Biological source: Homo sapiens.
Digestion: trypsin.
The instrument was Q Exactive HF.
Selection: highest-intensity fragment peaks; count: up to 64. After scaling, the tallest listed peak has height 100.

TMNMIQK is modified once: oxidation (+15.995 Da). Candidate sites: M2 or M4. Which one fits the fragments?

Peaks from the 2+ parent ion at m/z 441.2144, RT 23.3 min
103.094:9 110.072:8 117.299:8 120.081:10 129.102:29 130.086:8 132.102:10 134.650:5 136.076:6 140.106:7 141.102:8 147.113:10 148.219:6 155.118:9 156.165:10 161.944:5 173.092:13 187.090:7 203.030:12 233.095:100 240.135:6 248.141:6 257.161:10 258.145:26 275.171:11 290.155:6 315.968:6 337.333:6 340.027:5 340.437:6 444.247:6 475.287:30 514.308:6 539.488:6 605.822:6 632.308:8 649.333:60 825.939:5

TMNM(ox)IQK, modified at M4. The ions b2 at 233.095 and y5 at 649.333 fit M4 and not M2.

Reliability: 90%
Assignments: 129.102 y1-H2O, 130.086 y1-NH3, 147.113 y1, 233.095 b2, 257.161 y2-H2O, 258.145 y2-NH3, 275.171 y2, 632.308 y5-NH3, 649.333 y5